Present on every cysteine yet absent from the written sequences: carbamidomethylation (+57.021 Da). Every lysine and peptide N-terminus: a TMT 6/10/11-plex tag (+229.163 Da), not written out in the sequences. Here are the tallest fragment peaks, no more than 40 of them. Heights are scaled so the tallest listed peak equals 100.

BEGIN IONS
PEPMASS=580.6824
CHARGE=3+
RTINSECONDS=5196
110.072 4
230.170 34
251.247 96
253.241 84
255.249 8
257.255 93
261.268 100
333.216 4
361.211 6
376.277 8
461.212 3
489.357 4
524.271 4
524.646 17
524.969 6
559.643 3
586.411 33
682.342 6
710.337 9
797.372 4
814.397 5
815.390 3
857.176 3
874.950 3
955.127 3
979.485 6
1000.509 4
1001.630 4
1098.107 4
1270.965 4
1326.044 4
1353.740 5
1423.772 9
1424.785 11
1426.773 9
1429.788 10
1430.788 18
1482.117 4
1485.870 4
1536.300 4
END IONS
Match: MYGESKPLK
How sure: 90%
Chemical formula: C71[13C]12H137N14[15N]3O20S; Calculated monoisotopic mass: 1739.0260 Da; Precursor mass error: -0.4 ppm; Explained intensity: 17%; Cleavages seen: 7 of 8; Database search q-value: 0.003; Source protein: Adenosylhomocysteinase (MGAL_10B091492, A0A8B6DSL8); Species: Mytilus galloprovincialis; Order taken from the database: G3-E4
Explained peaks: 230.170 cleaved tag | 333.216 a1 | 361.211 b1 | 376.277 y1 | 489.357 y2 | 524.271 b2 | 586.411 y3 | 682.342 a4 | 710.337 b4 | 797.372 b5

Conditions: Organism(s): Mytilus galloprovincialis. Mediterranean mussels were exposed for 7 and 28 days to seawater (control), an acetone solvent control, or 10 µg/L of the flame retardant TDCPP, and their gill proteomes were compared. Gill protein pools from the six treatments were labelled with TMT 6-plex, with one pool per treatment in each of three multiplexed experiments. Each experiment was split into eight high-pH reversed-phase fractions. Recorded for this sample: run type: fraction series; material: gills; mixed conditions: control, solvent control (acetone) and TDCPP 10 µg/L at 7 and 28 days; extract: high pH reversed-phase peptide fraction; fraction: fraction 6. Cleavage enzyme: trypsin. The experiment used LTQ Orbitrap Elite as its mass spectrometer.